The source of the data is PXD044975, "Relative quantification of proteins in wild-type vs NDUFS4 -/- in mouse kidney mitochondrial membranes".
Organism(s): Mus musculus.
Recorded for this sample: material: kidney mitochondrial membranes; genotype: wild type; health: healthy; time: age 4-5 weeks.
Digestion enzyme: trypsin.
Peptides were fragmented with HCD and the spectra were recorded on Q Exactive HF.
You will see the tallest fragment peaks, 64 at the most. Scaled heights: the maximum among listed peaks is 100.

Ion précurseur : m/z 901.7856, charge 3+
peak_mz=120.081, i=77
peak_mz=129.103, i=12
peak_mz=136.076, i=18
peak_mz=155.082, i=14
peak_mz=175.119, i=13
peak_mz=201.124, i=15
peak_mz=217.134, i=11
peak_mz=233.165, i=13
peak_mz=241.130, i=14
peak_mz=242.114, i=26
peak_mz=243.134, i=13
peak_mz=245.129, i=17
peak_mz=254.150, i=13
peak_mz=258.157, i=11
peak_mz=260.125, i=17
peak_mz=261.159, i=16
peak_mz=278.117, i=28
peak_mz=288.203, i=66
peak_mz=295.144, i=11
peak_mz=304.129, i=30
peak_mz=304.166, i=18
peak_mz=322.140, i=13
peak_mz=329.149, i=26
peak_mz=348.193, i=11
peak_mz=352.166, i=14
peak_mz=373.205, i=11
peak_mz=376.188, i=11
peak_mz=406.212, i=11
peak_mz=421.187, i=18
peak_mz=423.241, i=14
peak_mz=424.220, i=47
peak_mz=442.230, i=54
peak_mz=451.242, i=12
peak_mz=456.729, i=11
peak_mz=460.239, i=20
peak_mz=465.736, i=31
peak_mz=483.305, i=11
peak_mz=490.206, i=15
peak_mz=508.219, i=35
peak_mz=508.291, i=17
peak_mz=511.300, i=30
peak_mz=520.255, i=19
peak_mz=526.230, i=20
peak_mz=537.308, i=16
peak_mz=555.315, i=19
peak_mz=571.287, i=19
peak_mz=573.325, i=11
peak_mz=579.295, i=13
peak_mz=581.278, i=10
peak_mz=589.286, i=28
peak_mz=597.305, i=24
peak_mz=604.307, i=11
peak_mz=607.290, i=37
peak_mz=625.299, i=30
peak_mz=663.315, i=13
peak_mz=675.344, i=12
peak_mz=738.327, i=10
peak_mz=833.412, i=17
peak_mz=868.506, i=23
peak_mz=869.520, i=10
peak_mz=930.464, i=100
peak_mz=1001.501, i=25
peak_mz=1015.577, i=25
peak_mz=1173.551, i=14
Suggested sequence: TRPGVPFLFLEASDGDAPGTANSDLR
Match confidence: strong
Modifications: none; Chemical formula: C118H183N33O40; Calculated mass: 2702.3300 Da; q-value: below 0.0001; Source protein: Cadherin-16 (Cdh16, O88338); Location: 141-166; Protein's organism: Mus musculus; Observed mass: 2702.335 Da; Peptide ends: one end was not made by the enzyme; Stretches of unproven order: T1-R2, P3-V5, P6-L8, L10-D14, G15-D16, G19-T20, N22-D24
Interpreted peaks:
120.081 → imm F
175.119 → y(1)
241.130 → b(2)-NH3
254.150 → internal-PGV
258.157 → b(2)
288.203 → y(2)
456.729 → y(9)-H2O^2
465.736 → y(9)^2
483.305 → a(5)
508.291 → b(9)^2
511.300 → b(5)
604.307 → y(5)
675.344 → y(6)
833.412 → y(8)
868.506 → b(8)
930.464 → y(9)
1001.501 → y(10)
1015.577 → b(9)
1173.551 → y(12)